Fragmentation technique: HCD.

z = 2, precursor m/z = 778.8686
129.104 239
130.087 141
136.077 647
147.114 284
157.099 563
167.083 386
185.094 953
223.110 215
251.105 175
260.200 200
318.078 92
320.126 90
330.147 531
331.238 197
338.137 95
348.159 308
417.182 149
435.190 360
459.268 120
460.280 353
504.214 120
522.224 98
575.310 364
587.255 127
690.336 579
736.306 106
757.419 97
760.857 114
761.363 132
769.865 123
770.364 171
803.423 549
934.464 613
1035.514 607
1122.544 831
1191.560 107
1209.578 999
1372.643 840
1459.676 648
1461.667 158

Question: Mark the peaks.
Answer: 147.114 y1 +K; 260.200 y2 +L; 331.238 y3 +A; 460.280 y4 +E; 575.310 y5 +D; 690.336 y6 +D; 803.423 y7 +I; 934.464 y8 +M; 1035.514 y9 +T; 1122.544 y10 +S; 1209.578 y11 +S; 1372.643 y12 +Y; 1459.676 y13 +S; 185.094 b2 +PS; 348.159 b3 +Y; 435.190 b4 +S; 522.224 b5 +S; 129.104 y1-H2O; 130.087 y1-NH3; 1191.560 y11-H2O; 167.083 b2-H2O; 330.147 b3-H2O; 417.182 b4-H2O; 504.214 b5-H2O; 736.306 b7-H2O; 157.099 a2; 769.865 parent-H2O 2+; 223.110 int(SY-CO); 251.105 int(SY); 320.126 int(SYS-H2O); 338.137 int(SYS); 136.077 imm Y; 770.364 parent-H2O 2+ 13C

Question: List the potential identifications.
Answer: PSYSSTMIDDEALK
ID confidence: 99%
Also possible: -

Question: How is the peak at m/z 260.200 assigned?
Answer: For m/z 260.200, the assignment is y2: the last 2 residues (LK), charge 1+.

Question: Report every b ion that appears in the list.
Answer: b2, b3, b4 and b5.

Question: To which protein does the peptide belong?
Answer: 5'-AMP-activated protein kinase catalytic subunit alpha-1 (PRKAA1, Q13131), residues 292 to 305.

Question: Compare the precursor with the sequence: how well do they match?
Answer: Expected m/z 778.8611; deviation +9.7 ppm.